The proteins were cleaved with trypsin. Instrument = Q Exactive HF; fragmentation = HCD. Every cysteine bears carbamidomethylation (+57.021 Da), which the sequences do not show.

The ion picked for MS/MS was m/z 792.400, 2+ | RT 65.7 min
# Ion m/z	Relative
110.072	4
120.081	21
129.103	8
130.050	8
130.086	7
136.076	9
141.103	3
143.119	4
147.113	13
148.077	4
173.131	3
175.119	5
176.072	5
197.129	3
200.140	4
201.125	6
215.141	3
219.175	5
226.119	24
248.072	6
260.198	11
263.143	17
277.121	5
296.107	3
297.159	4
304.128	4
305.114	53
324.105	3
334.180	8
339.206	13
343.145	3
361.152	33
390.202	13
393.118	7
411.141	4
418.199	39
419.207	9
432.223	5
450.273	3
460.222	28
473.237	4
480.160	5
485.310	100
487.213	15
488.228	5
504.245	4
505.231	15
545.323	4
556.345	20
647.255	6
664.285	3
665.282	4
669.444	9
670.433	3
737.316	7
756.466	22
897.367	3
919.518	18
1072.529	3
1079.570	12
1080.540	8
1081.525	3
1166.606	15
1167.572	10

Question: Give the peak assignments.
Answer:
120.081 → F immonium
129.103 → y1-H2O
130.086 → y1-NH3
136.076 → Y immonium
147.113 → y1
148.077 → a1
173.131 → internal LS-CO
176.072 → b1
201.125 → internal LS
226.119 → internal PQ
248.072 → internal SC
260.198 → y2
277.121 → a2
296.107 → internal CY-CO
297.159 → internal APQ
305.114 → b2
324.105 → internal CY
339.206 → internal PQI
390.202 → a3
418.199 → b3
485.310 → y4
505.231 → b4
556.345 → y5
647.255 → b5-H2O
756.466 → y7
1079.570 → y9

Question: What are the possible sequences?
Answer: (fo)-FELSCYSLAPQIK, 0.90

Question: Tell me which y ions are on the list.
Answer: y1, y2, y4, y5, y7 and y9.